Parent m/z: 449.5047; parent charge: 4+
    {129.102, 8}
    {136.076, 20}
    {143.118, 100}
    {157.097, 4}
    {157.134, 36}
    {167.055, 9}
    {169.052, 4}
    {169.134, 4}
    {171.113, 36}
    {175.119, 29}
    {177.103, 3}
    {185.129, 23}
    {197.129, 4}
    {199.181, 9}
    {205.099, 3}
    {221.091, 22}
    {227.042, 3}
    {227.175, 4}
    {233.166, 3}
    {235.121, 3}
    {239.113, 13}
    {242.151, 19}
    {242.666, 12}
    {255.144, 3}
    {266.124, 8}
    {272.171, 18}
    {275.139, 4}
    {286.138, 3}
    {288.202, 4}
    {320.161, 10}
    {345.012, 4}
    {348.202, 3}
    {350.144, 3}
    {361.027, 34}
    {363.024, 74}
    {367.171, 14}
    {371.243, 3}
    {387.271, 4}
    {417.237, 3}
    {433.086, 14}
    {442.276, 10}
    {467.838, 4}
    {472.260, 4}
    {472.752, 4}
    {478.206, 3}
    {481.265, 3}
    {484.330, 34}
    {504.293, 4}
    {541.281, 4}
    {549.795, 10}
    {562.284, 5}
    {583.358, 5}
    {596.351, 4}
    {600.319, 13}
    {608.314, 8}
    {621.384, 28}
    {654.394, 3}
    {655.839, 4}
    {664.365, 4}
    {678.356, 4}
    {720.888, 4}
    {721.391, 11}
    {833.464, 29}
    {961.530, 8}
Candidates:
1. GLALLQTHQPDHPVIR (0.99)
Modifications: none | Theoretical neutral mass: 1793.9901 Da | Bond coverage: 12 of 15 | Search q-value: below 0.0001 | Source protein: Replication restart protein PriA (priA, A1B4Z1) | Position in protein: 596-611 | Organism: Paracoccus denitrificans
Labelled peaks: 143.118 -> a2; 171.113 -> b2; 157.134 -> LA-CO internal; 484.330 -> y4; 833.464 -> y7; 175.119 -> y1; 621.384 -> y5; 185.129 -> LA internal; 242.151 -> b3; 367.171 -> QTH internal; 600.319 -> y10 2+; 239.113 -> TH internal; 242.666 -> y4 2+; 549.795 -> y9 2+; 199.181 -> LL-CO internal; 266.124 -> HQ internal; 961.530 -> y8; 227.175 -> LL internal; 720.888 -> y12 2+; 655.839 -> y11-NH3 2+; 197.129 -> PV internal; 472.260 -> y8-H2O 2+; 288.202 -> y2; 387.271 -> y3; 169.134 -> PV-CO internal; 472.752 -> y8-NH3 2+; 541.281 -> y9-NH3 2+; 478.206 -> HQPD internal; 235.121 -> HP internal; 481.265 -> y8 2+; 350.144 -> PDH internal; 417.237 -> y7 2+

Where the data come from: Source species: Paracoccus denitrificans PD1222. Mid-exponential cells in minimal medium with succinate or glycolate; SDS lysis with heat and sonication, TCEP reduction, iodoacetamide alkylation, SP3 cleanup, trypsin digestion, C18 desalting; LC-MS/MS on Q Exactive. Conditions of this sample: strain: PD1222; material: cells; time: mid-exponential phase; extract: SDS lysate, tryptic peptides (SP3). The protease used was trypsin. The instrument was Q Exactive.